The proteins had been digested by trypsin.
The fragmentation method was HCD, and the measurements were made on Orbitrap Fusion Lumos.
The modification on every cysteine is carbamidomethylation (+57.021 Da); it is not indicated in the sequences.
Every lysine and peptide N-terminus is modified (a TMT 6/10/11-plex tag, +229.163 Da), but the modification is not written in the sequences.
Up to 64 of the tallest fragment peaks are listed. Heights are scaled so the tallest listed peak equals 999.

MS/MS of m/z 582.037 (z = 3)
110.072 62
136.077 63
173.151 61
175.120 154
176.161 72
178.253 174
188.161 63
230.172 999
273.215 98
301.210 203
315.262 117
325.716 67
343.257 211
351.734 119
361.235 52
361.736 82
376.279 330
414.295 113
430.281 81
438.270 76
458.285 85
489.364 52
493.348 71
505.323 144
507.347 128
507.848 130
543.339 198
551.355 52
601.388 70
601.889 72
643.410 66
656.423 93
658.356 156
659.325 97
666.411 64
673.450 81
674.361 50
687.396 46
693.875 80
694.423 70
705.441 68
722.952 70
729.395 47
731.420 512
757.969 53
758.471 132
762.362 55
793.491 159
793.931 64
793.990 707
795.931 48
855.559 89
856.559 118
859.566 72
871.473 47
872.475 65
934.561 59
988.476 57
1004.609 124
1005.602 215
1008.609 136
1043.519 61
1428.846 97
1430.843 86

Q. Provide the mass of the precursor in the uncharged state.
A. Applying (m/z − 1.00728) × 3 yields 1743.089 Da.

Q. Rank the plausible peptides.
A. AIELKPEEK
Confidence: confident, 99%

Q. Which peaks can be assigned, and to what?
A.
- cleaved tag, 230.17
- a1, 273.22
- b1, 301.21
- y1, 376.28
- b2, 414.30
- y2, 505.32
- b5(2+), 507.35
- b5(2+) M+1, 507.85
- b3, 543.34
- y6(2+), 601.39
- y6(2+) M+1, 601.89
- b4, 656.42
- y4, 731.42

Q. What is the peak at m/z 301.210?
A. The peak at m/z 301.210 belongs to b1, i.e. the first residue (A), charge 1+.